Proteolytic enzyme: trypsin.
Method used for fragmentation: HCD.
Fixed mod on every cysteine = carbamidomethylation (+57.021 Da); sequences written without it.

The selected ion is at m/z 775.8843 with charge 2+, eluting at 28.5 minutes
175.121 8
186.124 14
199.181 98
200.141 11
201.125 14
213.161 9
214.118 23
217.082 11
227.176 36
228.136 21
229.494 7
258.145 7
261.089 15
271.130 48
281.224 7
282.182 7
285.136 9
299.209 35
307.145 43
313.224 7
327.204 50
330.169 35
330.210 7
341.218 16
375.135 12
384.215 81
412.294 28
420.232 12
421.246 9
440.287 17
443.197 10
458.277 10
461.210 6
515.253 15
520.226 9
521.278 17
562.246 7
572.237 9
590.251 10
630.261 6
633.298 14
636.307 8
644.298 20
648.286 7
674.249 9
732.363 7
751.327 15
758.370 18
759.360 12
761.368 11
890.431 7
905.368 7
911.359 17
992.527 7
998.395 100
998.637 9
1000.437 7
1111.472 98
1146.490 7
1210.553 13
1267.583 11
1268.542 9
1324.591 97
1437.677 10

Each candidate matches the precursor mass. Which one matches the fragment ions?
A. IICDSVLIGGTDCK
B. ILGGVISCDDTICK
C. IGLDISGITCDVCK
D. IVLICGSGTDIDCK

It is B, ILGGVISCDDTICK. Matched b and y ion counts: 4 for A, 15 for B, 4 for C and 4 for D.

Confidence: confident
What each peak is: 998.395 y8; 199.181 a2; 1111.472 y9; 1324.591 y12; 327.204 int. LGGV; 307.145 y2; 227.176 b2; 330.169 int. DTI; 412.294 a5; 214.118 int. GGV; 228.136 int. LGG; 521.278 y4; 911.359 y7; 440.287 b5; 341.218 b4; 751.327 y6; 201.125 int. IS; 1210.553 y10; 420.232 y3; 217.082 int. DT; 1267.583 y11; 1437.677 y13; 213.161 int. VI; 636.307 y5; 313.224 a4